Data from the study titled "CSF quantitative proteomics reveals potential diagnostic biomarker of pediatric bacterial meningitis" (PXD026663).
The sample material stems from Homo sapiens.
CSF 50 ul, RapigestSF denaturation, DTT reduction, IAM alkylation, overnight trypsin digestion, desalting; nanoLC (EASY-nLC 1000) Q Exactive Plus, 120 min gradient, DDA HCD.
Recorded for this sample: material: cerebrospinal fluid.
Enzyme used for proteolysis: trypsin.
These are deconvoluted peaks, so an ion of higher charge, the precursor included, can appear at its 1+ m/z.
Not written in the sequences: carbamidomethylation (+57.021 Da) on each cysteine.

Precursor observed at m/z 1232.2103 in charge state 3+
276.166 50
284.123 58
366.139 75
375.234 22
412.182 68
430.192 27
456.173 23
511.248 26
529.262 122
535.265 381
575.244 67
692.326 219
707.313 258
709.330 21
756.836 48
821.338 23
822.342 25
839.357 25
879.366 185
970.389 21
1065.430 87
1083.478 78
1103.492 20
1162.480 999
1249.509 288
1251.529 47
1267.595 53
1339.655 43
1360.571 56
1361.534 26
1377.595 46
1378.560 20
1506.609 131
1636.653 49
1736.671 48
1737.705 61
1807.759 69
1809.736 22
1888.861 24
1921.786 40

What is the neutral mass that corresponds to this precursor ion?
The calculation (m/z − 1.00728) × 3 returns 3693.609 Da.

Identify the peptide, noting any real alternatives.
ADDKVYPGEQYTYMLLATEEQSPGEGDGN[Deamidated]CVTR, secure

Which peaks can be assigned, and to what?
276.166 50 y2
284.123 58 internal PGE
366.139 75 none
375.234 22 y3
412.182 68 b4-18
430.192 27 b4
456.173 23 internal PGEGD
511.248 26 b5-18
529.262 122 b5
535.265 381 y4
575.244 67 internal PGEQY
692.326 219 b6
707.313 258 y6
709.330 21 none
756.836 48 b13-18^2
821.338 23 none
822.342 25 y7
839.357 25 none
879.366 185 y8
970.389 21 none
1065.430 87 y10
1083.478 78 none
1103.492 20 b10
1162.480 999 y11
1249.509 288 y12
1251.529 47 none
1267.595 53 none
1339.655 43 none
1360.571 56 none
1361.534 26 none
1377.595 46 none
1378.560 20 none
1506.609 131 y14
1636.653 49 none
1736.671 48 none
1737.705 61 none
1807.759 69 y17
1809.736 22 none
1888.861 24 none
1921.786 40 none

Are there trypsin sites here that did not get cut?
1, namely after K4.

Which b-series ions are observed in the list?
b4, b5, b6 and b10.